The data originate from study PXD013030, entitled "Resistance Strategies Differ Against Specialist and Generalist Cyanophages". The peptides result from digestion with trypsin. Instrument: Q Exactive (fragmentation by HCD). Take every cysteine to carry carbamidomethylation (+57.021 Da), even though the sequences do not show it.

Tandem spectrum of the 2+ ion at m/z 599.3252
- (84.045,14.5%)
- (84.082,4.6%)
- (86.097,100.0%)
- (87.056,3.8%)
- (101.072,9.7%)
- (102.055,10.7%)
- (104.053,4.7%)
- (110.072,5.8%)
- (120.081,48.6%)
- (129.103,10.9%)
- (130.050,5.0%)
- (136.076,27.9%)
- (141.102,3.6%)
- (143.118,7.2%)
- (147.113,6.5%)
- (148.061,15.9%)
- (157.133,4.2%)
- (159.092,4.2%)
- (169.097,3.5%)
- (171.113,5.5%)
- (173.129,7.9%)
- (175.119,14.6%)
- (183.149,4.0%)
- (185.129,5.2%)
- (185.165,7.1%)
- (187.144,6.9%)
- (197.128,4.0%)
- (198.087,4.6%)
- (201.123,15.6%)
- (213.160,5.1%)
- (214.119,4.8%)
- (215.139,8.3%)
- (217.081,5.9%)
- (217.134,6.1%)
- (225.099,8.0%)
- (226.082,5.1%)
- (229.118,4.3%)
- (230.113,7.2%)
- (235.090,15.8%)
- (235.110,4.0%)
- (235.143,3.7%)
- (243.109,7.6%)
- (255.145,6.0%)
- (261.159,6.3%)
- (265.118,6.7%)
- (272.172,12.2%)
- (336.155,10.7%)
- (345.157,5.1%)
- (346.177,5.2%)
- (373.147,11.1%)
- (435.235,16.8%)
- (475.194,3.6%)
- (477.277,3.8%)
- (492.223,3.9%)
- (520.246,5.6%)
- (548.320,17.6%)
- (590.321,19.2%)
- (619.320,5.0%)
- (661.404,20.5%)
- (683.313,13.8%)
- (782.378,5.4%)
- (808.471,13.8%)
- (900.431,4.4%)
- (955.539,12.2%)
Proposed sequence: QNFFLLYPR
Est. probability: 99%
Mods: none | Theoretical neutral mass: 1196.6342 Da | Precursor mass error: +1.4 ppm | Share of listed intensity explained: 57% | Cleavages seen: 7 of 8 | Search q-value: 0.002 | Measured neutral mass: 1196.636 Da | Termini: one end was not made by the enzyme
Peak annotations:
175.119 → y1
272.172 → y2
435.235 → y3
548.320 → y4
661.404 → y5
808.471 → y6
955.539 → y7
243.109 → b2
255.145 → y2-17
225.099 → b2-18
226.082 → b2-17
373.147 → b3-17
101.072 → a1
590.321 → precursor-18^2+
261.159 → internal-FL
84.045 → immonium Q-17
86.097 → immonium L/I
87.056 → immonium N
120.081 → immonium F
136.076 → immonium Y